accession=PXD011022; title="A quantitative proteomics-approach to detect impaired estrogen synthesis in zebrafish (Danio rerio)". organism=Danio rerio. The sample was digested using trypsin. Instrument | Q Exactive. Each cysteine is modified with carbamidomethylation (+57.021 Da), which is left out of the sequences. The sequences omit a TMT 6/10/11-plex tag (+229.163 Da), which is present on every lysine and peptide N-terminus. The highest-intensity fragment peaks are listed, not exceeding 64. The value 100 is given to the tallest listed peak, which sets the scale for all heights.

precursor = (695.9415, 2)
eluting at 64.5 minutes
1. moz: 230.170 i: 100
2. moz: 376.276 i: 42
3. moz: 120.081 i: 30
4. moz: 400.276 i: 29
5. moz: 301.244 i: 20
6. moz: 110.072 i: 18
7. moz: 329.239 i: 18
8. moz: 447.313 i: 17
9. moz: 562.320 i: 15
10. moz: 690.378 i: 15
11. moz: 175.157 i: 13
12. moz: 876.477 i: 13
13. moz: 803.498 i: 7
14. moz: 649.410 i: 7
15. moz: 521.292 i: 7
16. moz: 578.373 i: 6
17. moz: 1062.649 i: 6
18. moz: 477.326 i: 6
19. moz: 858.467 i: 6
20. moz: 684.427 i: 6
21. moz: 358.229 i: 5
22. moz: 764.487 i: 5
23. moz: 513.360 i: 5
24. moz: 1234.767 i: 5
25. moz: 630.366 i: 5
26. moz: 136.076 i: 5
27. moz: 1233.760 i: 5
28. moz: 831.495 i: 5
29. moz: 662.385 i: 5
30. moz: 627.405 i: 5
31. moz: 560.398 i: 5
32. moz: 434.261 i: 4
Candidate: VALNGFLAK
Conf.: 99%
Formula: C60[13C]8H113N13[15N]2O15; Calculated monoisotopic mass: 1389.8750 Da; Precursor error: -4.7 ppm; Intensity explained: 68%; Bonds covered: 8 of 8; Taxon: Danio rerio; Observed mass: 1389.868 Da; Residues whose order the peaks leave open: none
Interpreted peaks: imm(F) = 120.081; whole tag = 230.170; a1 = 301.244; b1 = 329.239; y1 = 376.276; b2 = 400.276; y2 = 447.313; b3 = 513.360; y3 = 560.398; b4 = 627.405; b5 = 684.427; y5 = 764.487; a6 = 803.498; b6 = 831.495; y8 = 1062.649